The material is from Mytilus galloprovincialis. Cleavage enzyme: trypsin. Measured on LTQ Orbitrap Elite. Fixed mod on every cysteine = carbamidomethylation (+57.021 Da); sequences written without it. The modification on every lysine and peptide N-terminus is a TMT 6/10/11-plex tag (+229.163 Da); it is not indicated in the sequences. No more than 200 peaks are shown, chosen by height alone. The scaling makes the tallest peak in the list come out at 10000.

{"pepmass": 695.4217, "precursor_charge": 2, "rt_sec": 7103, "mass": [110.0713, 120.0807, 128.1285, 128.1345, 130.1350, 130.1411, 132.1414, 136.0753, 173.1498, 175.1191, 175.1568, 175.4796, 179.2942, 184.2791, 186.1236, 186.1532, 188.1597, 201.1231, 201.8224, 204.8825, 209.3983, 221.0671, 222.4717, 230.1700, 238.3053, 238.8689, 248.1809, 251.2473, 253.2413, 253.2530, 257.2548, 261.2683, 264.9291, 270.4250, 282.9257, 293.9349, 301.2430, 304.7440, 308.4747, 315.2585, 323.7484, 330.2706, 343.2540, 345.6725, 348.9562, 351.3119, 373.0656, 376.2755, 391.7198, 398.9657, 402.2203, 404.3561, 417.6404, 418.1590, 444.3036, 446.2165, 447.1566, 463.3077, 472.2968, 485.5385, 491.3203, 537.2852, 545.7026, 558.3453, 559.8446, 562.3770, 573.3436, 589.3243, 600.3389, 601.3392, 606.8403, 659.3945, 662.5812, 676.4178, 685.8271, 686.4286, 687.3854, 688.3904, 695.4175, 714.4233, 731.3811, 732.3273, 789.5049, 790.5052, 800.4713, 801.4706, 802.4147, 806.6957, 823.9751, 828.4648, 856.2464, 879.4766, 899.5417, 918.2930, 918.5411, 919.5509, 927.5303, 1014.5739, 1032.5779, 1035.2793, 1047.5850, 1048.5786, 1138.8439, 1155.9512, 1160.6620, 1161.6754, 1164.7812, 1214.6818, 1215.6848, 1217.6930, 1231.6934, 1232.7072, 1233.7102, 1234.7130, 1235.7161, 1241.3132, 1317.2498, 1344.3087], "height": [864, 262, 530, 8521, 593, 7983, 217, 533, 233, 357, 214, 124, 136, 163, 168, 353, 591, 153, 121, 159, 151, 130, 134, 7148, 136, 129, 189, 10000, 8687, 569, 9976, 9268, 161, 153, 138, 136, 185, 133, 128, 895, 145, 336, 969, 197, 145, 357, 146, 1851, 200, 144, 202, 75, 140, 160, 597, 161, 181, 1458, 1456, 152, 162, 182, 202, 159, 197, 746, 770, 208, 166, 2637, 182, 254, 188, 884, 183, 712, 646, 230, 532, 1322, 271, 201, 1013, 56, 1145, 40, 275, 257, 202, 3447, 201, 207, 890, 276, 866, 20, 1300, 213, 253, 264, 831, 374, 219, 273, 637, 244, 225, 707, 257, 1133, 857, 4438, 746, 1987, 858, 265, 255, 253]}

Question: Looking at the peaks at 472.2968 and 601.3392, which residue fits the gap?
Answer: With a residue mass of 129.0426, glutamate (E) matches the gap of 129.0424.

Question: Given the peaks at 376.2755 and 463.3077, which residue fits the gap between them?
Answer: Observed 87.0322, residue mass 87.0320, matched to serine (S).

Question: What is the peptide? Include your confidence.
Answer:
* LEELNVSK 99%

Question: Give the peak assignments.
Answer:
ion	m/z
tag reporter	128.1285
tag reporter	128.1345
tag reporter	130.1350
tag reporter	130.1411
cleaved tag	230.1700
a1	315.2585
b1	343.2540
y1	376.2755
a2	444.3036
y2	463.3077
b2	472.2968
y3	562.3770
a3	573.3436
b3	601.3392
y4-NH3	659.3945
y4	676.4178
a4	686.4286
prec^2	695.4175
b4	714.4233
y5	789.5049
y5+i	790.5052
a5	800.4713
a5+i	801.4706
b5	828.4648
a6	899.5417
y6	918.5411
y6+i	919.5509
b6	927.5303
b7	1014.5739
y7	1047.5850

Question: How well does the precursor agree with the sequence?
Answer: Theoretical m/z 695.4213; mass error +0.6 ppm.

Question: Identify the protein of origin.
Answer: IF rod domain-containing protein (MGAL_10B045472, A0A8B6FYZ0), residues 432 to 439.

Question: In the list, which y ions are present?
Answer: y1, y2, y3, y4, y5, y6 and y7.

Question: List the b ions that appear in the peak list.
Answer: b1, b2, b3, b4, b5, b6 and b7.